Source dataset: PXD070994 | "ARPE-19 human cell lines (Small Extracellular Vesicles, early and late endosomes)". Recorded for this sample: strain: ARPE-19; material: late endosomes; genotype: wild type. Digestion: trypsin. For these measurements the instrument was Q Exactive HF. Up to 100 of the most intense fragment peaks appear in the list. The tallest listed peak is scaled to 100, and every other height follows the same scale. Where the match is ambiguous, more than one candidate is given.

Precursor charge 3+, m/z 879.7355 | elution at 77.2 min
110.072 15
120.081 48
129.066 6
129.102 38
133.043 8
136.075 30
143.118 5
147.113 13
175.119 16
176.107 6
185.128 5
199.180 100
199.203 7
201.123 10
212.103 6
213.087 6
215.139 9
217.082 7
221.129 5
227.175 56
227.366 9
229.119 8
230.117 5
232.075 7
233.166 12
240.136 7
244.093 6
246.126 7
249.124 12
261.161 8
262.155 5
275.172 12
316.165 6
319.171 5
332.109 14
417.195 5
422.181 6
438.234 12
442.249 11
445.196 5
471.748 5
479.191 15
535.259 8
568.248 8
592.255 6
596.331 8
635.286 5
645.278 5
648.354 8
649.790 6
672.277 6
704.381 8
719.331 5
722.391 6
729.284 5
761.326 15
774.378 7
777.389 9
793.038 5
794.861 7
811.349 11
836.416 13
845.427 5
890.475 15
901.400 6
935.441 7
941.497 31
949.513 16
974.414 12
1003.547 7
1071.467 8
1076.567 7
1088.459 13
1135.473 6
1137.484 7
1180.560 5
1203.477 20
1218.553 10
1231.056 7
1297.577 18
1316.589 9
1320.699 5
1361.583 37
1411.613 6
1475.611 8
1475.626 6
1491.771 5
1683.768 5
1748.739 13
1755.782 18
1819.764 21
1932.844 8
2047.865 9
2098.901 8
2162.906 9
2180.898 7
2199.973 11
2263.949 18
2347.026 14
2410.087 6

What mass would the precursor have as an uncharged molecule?
2636.185 Da, i.e. (m/z − 1.00728) × 3.

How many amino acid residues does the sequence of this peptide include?
Its length is 22 residues.

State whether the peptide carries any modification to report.
Yes, the peptide has carbamidomethylation on C9, carbamidomethylation on C15, oxidation on M16 and carbamidomethylation on C19.

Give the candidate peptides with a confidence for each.
ILFTDDIAC[Carbamidomethyl]INPEHC[Carbamidomethyl]M[Oxidation]LVC[Carbamidomethyl]GSR
Conf.: firm

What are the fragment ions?
ion	m/z
a(2)	199.180
b(2)	227.175
F immonium	120.081
y(11)	1361.583
y(15)	1819.764
y(11)-CH4SO	1297.577
y(19)	2263.949
y(15)-CH4SO	1755.782
y(1)	175.119
H immonium	110.072
int TDD	332.109
y(20)-CH4SO	2347.026
y(14)	1748.739
y(17)	2047.865
y(18)	2162.906
y(18)-CH4SO	2098.901
C(cam) immonium	133.043
y(9)++	568.248
y(16)	1932.844
y(13)++	794.861
y(9)	1135.473
y(11)-H2O++	672.277
y(12)-CH4SO	1411.613
y(12)	1475.626
y(15)-H2O++	901.400
int TDDI	445.196
y(3)	319.171
y(2)	262.155

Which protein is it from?
Sodium/myo-inositol cotransporter (SLC5A3, P53794), residues 322 to 343.

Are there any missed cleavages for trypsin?
There are none.